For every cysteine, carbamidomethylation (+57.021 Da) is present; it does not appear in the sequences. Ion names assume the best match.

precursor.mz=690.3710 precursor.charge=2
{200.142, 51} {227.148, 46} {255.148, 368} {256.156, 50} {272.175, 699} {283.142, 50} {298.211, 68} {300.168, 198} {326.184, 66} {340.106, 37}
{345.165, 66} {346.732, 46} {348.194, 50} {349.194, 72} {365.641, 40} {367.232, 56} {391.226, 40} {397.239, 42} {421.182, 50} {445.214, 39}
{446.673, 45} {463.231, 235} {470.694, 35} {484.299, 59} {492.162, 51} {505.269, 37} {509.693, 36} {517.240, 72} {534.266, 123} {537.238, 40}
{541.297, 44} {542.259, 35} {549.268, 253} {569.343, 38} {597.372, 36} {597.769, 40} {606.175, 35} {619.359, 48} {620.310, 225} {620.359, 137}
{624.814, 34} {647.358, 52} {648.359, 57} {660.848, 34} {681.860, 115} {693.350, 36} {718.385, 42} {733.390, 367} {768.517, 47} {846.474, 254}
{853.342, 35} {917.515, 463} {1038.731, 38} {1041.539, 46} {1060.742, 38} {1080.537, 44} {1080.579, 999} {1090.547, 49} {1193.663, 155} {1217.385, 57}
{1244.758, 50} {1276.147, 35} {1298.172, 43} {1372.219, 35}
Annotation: 1080.579 y_9, 272.175 a_2, 917.515 y_8, 733.390 y_6, 846.474 y_7, 549.268 y_4, 463.231 b_3, 620.310 y_5, 300.168 b_2, 1193.663 y_10, 534.266 b_4, 681.860 precursor-NH3++, 298.211 int. ALL, 647.358 b_5, 348.194 int. LYA, 619.359 a_5
Ranked matches:
1) WLYALLACLEK (0.99)
Modifications: only the fixed ones
Theoretical neutral mass: 1378.7319 Da
Bond coverage: 7 of 10
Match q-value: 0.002
Protein: Gem-associated protein 2 (GEMIN2, O14893)
Protein's organism: Homo sapiens
Precursor neutral mass: 1378.727 Da

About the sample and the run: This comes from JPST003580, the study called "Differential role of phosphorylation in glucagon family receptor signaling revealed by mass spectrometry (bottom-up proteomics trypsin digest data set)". The biological material was derived from Homo sapiens. Experimental condition: strain: FreeStyle 293-F; material: cells; treatment: vehicle (DMSO); time: 10 min. The peptides result from digestion with trypsin.